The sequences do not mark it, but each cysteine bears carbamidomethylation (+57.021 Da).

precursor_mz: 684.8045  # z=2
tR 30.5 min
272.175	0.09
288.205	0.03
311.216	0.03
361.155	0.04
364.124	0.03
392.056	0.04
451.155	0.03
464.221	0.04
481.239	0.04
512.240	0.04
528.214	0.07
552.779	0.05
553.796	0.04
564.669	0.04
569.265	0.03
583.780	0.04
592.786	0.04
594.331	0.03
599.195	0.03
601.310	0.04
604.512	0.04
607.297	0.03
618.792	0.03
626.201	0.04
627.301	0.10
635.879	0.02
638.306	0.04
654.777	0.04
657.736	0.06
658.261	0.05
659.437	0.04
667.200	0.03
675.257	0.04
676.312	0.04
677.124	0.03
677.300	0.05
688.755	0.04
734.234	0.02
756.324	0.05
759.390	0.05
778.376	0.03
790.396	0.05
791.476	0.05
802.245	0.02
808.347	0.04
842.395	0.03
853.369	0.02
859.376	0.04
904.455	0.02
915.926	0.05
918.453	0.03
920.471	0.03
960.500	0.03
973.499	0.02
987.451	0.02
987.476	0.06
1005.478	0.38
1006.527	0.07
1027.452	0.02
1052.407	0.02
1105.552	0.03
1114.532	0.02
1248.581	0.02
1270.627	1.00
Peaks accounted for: 677.300 y5, 790.396 y6, 918.453 y7, 1005.478 y8, 552.779 y9^2, 601.310 y10^2, 364.124 b3, 451.155 b4, 987.476 y8-H2O, 592.786 y10-NH3^2, 481.239 b5-H3PO4, 594.331 b6-H3PO4
Possible peptides:
1. S[Phospho]PVSQLDCLNR, probability 0.99
PTMs: phosphorylation on S1
Molecular formula: C52H90N17O22PS
Monoisotopic mass: 1367.5905 Da
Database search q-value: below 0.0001
Precursor neutral mass: 1367.594 Da

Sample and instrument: Sample from Homo sapiens. Conditions of this sample: strain: HEK293T; material: cell lysate; extract: TiO2 phosphopeptide enrichment. Proteolysis was carried out with trypsin.